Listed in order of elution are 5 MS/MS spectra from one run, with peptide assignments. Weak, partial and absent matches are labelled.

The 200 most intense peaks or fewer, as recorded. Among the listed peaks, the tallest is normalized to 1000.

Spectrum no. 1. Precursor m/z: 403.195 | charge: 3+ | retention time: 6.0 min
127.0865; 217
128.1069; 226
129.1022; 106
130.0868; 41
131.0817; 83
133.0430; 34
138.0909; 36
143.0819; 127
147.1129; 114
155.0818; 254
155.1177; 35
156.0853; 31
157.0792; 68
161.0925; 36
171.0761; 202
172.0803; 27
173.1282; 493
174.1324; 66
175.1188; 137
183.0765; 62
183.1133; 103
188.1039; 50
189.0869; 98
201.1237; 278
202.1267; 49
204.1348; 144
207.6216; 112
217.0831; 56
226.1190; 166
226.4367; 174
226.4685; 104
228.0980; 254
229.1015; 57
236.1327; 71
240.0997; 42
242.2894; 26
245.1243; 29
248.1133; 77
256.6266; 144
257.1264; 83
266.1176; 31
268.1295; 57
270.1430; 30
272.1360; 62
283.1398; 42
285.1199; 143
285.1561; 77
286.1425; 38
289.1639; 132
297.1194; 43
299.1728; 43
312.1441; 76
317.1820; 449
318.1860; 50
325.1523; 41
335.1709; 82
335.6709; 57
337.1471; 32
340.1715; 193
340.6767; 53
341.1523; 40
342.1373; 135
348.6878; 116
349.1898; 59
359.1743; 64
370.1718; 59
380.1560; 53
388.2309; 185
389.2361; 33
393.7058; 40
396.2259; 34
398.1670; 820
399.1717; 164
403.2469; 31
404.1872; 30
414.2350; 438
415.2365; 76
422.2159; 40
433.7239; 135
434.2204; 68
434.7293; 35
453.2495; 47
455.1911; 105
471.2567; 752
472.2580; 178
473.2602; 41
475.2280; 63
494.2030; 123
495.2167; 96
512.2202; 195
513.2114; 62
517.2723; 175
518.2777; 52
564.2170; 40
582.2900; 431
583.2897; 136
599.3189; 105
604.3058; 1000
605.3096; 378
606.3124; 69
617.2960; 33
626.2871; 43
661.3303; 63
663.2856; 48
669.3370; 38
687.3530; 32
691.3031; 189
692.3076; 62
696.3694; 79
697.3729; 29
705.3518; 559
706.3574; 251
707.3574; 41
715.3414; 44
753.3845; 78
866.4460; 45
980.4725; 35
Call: GGP[+15.9949]GGP[+15.9949]GPQGPP[+15.9949]GK (prob. 0.70); other (prob. 0.30)
Explained peaks:
| m/z | ion |
|---|---|
| 129.1022 | y1-H2O |
| 130.0868 | y1-NH3 |
| 147.1129 | y1 |
| 204.1348 | y2 |
| 207.6216 | y4(2+) |
| 228.0980 | b3 |
| 229.1015 | b3 isotope |
| 236.1327 | y5(2+) |
| 257.1264 | a4 |
| 268.1295 | int P[+15.9949]GP |
| 283.1398 | int GPQ |
| 285.1199 | b4 |
| 299.1728 | y3-H2O |
| 317.1820 | y3 |
| 318.1860 | y3 isotope |
| 325.1523 | int GP[+15.9949]GP |
| 340.1715 | y7-NH3(2+) |
| 340.6767 | y7-NH3(2+) isotope |
| 342.1373 | b5 |
| 348.6878 | y7(2+) |
| 349.1898 | y7(2+) isotope |
| 396.2259 | y4-H2O |
| 398.1670 | int P[+15.9949]GGP[+15.9949]G |
| 399.1717 | int P[+15.9949]GGP[+15.9949]G isotope |
| 414.2350 | y4 |
| 415.2365 | y4 isotope |
| 433.7239 | y9(2+) |
| 455.1911 | b6 |
| 471.2567 | y5 |
| 472.2580 | y5 isotope |
| 473.2602 | y5 2nd isotope |
| 494.2030 | b7-H2O |
| 582.2900 | y6-NH3 |
| 583.2897 | y6-NH3 isotope |
| 599.3189 | y6 |
| 696.3694 | y7 |
| 697.3729 | y7 isotope |
| 753.3845 | y8 |
| 866.4460 | y9 |
| 980.4725 | y11 |

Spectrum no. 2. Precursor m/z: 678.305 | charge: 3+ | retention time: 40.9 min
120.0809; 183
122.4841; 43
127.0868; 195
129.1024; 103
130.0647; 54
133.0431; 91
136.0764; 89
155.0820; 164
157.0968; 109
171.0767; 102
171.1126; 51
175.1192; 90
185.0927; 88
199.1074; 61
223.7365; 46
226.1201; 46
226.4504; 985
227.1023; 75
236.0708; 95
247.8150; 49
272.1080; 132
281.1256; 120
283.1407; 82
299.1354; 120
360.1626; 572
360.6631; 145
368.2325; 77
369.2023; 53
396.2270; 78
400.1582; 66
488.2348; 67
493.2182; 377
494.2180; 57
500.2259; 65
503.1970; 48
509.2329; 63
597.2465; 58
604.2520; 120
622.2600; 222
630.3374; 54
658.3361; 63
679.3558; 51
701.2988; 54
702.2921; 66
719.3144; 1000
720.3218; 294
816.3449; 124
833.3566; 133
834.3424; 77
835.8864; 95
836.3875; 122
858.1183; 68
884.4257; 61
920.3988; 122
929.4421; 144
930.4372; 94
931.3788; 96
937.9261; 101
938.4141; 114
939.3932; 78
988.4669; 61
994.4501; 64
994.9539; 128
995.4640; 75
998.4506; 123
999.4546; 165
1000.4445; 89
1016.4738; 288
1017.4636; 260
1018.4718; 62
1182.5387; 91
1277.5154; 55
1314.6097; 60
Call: C[+39.9949]KPGFWGLSPSNPEGC[+57.0215]TR (prob. 0.75); other (prob. 0.25)
Explained peaks:
| m/z | ion |
|---|---|
| 120.0809 | imm F |
| 127.0868 | int PG-CO |
| 133.0431 | imm C(cam) |
| 155.0820 | int PG |
| 157.0968 | int SP-CO |
| 171.1126 | int GL |
| 175.1192 | y1 |
| 185.0927 | int SP |
| 199.1074 | int PE-CO |
| 227.1023 | int PE |
| 272.1080 | b2 |
| 281.1256 | int PSN-H2O |
| 299.1354 | int PSN |
| 360.1626 | y6(2+) |
| 360.6631 | y6(2+) isotope |
| 400.1582 | b7-NH3(2+) |
| 488.2348 | int PGFW |
| 493.2182 | y4 |
| 494.2180 | y4 isotope |
| 500.2259 | b9-NH3(2+) |
| 509.2329 | y9(2+) |
| 604.2520 | y5-H2O |
| 622.2600 | y5 |
| 658.3361 | int PGFWGL |
| 701.2988 | y6-H2O |
| 702.2921 | y6-NH3 |
| 719.3144 | y6 |
| 720.3218 | y6 isotope |
| 816.3449 | b7 |
| 833.3566 | y7 |
| 920.3988 | y8 |
| 929.4421 | b8 |
| 930.4372 | b8 isotope |
| 998.4506 | b9-H2O |
| 999.4546 | b9-NH3 |
| 1016.4738 | b9 |
| 1017.4636 | y9 |
| 1018.4718 | y9 isotope |
| 1182.5387 | b11-H2O |
| 1314.6097 | b12 |

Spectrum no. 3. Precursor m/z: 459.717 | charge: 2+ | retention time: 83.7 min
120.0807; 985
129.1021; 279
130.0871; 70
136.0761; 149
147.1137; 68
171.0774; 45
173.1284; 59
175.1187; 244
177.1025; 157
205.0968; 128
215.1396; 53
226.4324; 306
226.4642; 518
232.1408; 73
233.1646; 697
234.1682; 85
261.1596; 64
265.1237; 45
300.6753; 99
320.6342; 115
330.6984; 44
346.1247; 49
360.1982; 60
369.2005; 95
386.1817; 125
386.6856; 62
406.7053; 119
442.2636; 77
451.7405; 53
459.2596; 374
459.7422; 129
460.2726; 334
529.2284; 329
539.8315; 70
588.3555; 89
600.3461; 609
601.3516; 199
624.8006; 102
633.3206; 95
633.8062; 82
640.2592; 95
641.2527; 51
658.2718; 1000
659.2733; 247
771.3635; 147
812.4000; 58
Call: FIEC[+57.0215]HGR (prob. 0.90); FLEC[+57.0215]HGR (prob. 0.05)
Calculated mass: 917.4178 Da | Cleavage: one end was not made by the enzyme | Order not shown by the fragments: none
Explained peaks (first sequence):
| m/z | ion |
|---|---|
| 120.0807 | imm F |
| 175.1187 | y1 |
| 232.1408 | y2 |
| 233.1646 | a2 |
| 234.1682 | a2 isotope |
| 261.1596 | b2 |
| 265.1237 | y4(2+) |
| 320.6342 | y5-H2O(2+) |
| 369.2005 | y3 |
| 386.1817 | y6(2+) |
| 386.6856 | y6(2+) isotope |
| 529.2284 | y4 |
| 640.2592 | y5-H2O |
| 641.2527 | y5-NH3 |
| 658.2718 | y5 |
| 659.2733 | y5 isotope |
| 771.3635 | y6 |

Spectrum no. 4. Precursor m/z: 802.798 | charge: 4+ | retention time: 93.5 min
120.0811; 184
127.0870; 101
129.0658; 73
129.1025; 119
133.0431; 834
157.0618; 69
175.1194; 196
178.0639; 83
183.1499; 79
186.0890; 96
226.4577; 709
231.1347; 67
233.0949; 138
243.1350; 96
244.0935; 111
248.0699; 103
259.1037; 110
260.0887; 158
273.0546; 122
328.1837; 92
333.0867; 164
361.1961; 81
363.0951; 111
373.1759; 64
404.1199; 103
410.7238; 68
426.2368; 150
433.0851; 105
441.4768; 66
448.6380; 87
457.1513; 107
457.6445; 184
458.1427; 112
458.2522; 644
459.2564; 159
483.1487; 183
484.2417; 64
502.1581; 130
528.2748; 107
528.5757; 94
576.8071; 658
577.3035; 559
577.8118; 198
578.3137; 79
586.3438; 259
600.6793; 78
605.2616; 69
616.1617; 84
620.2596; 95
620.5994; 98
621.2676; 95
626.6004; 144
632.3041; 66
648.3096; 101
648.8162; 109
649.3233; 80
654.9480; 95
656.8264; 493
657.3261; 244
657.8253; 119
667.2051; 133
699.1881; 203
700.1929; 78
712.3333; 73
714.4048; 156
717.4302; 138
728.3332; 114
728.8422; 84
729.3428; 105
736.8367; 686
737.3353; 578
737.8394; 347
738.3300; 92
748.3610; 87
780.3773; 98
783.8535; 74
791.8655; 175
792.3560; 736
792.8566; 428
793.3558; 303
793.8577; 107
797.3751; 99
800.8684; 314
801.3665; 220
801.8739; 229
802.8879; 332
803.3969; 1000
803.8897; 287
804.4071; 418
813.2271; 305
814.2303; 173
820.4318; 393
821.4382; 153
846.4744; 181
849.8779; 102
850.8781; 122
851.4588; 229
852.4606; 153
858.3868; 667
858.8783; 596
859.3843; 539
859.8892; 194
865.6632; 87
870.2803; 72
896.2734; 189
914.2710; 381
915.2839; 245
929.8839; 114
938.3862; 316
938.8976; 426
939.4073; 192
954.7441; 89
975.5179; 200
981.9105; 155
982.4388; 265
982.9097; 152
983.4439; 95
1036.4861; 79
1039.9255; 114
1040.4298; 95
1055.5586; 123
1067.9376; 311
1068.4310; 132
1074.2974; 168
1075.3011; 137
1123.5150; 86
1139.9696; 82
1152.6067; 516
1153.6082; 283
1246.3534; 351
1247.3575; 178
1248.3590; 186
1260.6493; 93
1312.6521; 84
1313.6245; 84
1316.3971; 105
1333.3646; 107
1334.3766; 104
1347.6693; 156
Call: C[+39.9949]EC[+57.0215]EHNTC[+57.0215]GDSC[+57.0215]DQC[+57.0215]C[+57.0215]PGFHQKPWR (prob. 0.75); other (prob. 0.25)
Explained peaks:
| m/z | ion |
|---|---|
| 120.0811 | imm F |
| 133.0431 | imm C(cam) |
| 175.1194 | y1 |
| 244.0935 | int DQ |
| 248.0699 | int SC[+57.0215] |
| 260.0887 | int GDS |
| 273.0546 | b2 |
| 333.0867 | int C[+57.0215]GD |
| 361.1961 | y2 |
| 363.0951 | int DSC[+57.0215] |
| 426.2368 | y6(2+) |
| 433.0851 | b3 |
| 448.6380 | b7-H2O(2+) |
| 457.6445 | b7(2+) |
| 458.1427 | b7(2+) isotope |
| 458.2522 | y3 |
| 459.2564 | y3 isotope |
| 528.2748 | y8(2+) |
| 576.8071 | y9(2+) |
| 577.3035 | y9(2+) isotope |
| 586.3438 | y4 |
| 648.3096 | y10-NH3(2+) |
| 648.8162 | y10-NH3(2+) isotope |
| 649.3233 | y10-NH3(2+) 2nd isotope |
| 654.9480 | y15(3+) |
| 656.8264 | y10(2+) |
| 657.3261 | y10(2+) isotope |
| 657.8253 | y10(2+) 2nd isotope |
| 667.2051 | b11(2+) |
| 699.1881 | b5 |
| 700.1929 | b5 isotope |
| 714.4048 | y5 |
| 728.3332 | y11-NH3(2+) |
| 736.8367 | y11(2+) |
| 737.3353 | y11(2+) isotope |
| 737.8394 | y11(2+) 2nd isotope |
| 792.3560 | y12-NH3(2+) |
| 792.8566 | y12-NH3(2+) isotope |
| 793.3558 | y12-NH3(2+) 2nd isotope |
| 793.8577 | y12-NH3(2+) 3rd isotope |
| 800.8684 | y12(2+) |
| 801.3665 | y12(2+) isotope |
| 801.8739 | y12(2+) 2nd isotope |
| 813.2271 | b6 |
| 814.2303 | b6 isotope |
| 849.8779 | y13-NH3(2+) |
| 851.4588 | y6 |
| 852.4606 | y6 isotope |
| 858.3868 | y13(2+) |
| 896.2734 | b7-H2O |
| 914.2710 | b7 |
| 929.8839 | y14-NH3(2+) |
| 938.3862 | y14(2+) |
| 981.9105 | y15(2+) |
| 1055.5586 | y8 |
| 1067.9376 | y17(2+) |
| 1068.4310 | y17(2+) isotope |
| 1074.2974 | b8 |
| 1075.3011 | b8 isotope |
| 1152.6067 | y9 |
| 1153.6082 | y9 isotope |
| 1246.3534 | b10 |
| 1247.3575 | b10 isotope |
| 1248.3590 | b10 2nd isotope |
| 1312.6521 | y10 |
| 1333.3646 | b11 |
| 1334.3766 | b11 isotope |

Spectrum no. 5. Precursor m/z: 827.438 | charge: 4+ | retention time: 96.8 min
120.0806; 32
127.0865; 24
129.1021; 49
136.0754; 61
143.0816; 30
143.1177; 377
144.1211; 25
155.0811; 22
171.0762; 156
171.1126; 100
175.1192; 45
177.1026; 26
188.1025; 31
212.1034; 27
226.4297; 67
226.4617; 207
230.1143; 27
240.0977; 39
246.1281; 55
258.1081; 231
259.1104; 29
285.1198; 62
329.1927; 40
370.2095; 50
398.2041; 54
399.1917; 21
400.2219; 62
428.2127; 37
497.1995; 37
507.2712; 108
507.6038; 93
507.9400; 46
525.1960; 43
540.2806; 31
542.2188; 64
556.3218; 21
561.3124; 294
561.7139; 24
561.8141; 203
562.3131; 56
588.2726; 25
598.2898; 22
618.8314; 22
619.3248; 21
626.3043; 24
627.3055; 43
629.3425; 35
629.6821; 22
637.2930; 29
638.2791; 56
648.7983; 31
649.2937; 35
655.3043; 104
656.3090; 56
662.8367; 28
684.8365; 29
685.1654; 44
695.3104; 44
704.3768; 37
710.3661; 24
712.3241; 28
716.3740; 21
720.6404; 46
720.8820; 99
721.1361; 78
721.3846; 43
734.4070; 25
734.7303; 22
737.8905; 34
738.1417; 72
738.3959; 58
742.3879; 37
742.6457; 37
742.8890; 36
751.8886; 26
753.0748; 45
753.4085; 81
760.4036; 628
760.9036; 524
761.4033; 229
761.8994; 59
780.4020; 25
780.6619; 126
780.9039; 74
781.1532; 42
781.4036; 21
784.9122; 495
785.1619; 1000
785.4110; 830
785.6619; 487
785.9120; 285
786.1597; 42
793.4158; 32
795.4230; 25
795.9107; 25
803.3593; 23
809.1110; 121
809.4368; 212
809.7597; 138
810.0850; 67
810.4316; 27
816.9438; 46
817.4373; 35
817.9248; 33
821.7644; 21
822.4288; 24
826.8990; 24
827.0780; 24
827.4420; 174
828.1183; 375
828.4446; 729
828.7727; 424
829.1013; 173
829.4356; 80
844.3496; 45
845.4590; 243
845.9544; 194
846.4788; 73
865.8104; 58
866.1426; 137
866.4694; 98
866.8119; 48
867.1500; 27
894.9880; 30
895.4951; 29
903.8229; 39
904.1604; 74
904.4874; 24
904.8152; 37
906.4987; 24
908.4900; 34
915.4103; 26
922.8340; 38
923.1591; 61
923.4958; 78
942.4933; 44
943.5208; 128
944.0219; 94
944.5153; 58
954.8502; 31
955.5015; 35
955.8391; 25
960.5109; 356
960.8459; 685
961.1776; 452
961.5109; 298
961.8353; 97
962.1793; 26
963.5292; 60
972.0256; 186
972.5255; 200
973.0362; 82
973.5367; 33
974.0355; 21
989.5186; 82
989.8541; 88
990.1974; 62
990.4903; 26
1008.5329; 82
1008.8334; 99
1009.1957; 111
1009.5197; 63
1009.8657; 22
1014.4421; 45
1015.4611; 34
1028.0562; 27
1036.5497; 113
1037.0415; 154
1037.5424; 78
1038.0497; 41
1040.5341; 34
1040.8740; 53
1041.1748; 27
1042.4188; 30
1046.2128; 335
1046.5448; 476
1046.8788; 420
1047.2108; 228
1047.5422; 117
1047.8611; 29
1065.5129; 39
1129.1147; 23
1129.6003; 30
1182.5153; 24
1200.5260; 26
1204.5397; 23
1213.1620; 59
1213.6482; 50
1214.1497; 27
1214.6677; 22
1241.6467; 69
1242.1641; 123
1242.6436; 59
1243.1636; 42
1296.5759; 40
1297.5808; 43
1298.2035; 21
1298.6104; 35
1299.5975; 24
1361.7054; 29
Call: GLP[+15.9949]GSP[+15.9949]GNIGPAGKEGPVGLP[+15.9949]GIDGRP[+15.9949]GPIGPAGAR (prob. 0.65); other (prob. 0.35)
Explained peaks:
| m/z | ion |
|---|---|
| 143.1177 | a2 |
| 144.1211 | a2 isotope |
| 171.1126 | b2 |
| 175.1192 | y1 |
| 240.0977 | int P[+15.9949]GS-H2O |
| 258.1081 | int P[+15.9949]GS |
| 259.1104 | int P[+15.9949]GS isotope |
| 285.1198 | int P[+15.9949]GN |
| 398.2041 | int P[+15.9949]GNI |
| 400.2219 | a5 |
| 428.2127 | b5 |
| 507.2712 | y16(3+) |
| 507.6038 | y16(3+) isotope |
| 507.9400 | y16(3+) 2nd isotope |
| 540.2806 | int PAGKEG |
| 542.2188 | int P[+15.9949]GSP[+15.9949]GN |
| 561.3124 | y12(2+) |
| 561.8141 | y12(2+) isotope |
| 562.3131 | y12(2+) 2nd isotope |
| 598.2898 | b7 |
| 618.8314 | y13(2+) |
| 629.3425 | y20(3+) |
| 629.6821 | y20(3+) isotope |
| 695.3104 | b8-NH3 |
| 712.3241 | b8 |
| 751.8886 | y16-NH3(2+) |
| 753.0748 | y24(3+) |
| 753.4085 | y24(3+) isotope |
| 760.4036 | y16(2+) |
| 760.9036 | y16(2+) isotope |
| 761.4033 | y16(2+) 2nd isotope |
| 761.8994 | y16(2+) 3rd isotope |
| 784.9122 | y34(4+) |
| 785.1619 | y34(4+) isotope |
| 785.4110 | y34(4+) 2nd isotope |
| 785.6619 | y34(4+) 3rd isotope |
| 809.1110 | y26(3+) |
| 816.9438 | y17(2+) |
| 827.4420 | precursor(4+) |
| 845.4590 | y18(2+) |
| 845.9544 | y18(2+) isotope |
| 865.8104 | y28(3+) |
| 866.1426 | y28(3+) isotope |
| 866.4694 | y28(3+) 2nd isotope |
| 894.9880 | y19(2+) |
| 895.4951 | y19(2+) isotope |
| 903.8229 | y29(3+) |
| 904.1604 | y29(3+) isotope |
| 904.4874 | y29(3+) 2nd isotope |
| 904.8152 | y29(3+) 3rd isotope |
| 908.4900 | y10 |
| 922.8340 | y30(3+) |
| 942.4933 | b21-NH3(2+) |
| 943.5208 | y20(2+) |
| 944.0219 | y20(2+) isotope |
| 944.5153 | y20(2+) 2nd isotope |
| 960.5109 | y31(3+) |
| 960.8459 | y31(3+) isotope |
| 961.1776 | y31(3+) 2nd isotope |
| 961.5109 | y31(3+) 3rd isotope |
| 963.5292 | y21-NH3(2+) |
| 972.0256 | y21(2+) |
| 972.5255 | y21(2+) isotope |
| 989.5186 | y32(3+) |
| 989.8541 | y32(3+) isotope |
| 1008.5329 | y33(3+) |
| 1036.5497 | y22(2+) |
| 1046.2128 | y34(3+) |
| 1046.5448 | y34(3+) isotope |
| 1046.8788 | y34(3+) 2nd isotope |
| 1047.2108 | y34(3+) 3rd isotope |
| 1129.1147 | y24(2+) |
| 1213.1620 | y26(2+) |
| 1241.6467 | y27(2+) |
| 1298.2035 | y28(2+) |

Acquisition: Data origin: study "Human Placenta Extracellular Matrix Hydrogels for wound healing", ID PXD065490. Species sampled: Homo sapiens. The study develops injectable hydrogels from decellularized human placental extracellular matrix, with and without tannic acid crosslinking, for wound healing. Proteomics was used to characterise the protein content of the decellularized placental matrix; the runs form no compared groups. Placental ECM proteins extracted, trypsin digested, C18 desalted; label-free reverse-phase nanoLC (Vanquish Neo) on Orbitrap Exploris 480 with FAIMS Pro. The sample: material: decellularized placental extracellular matrix. The sample was digested using trypsin. Instrument for these spectra: Orbitrap Exploris 480.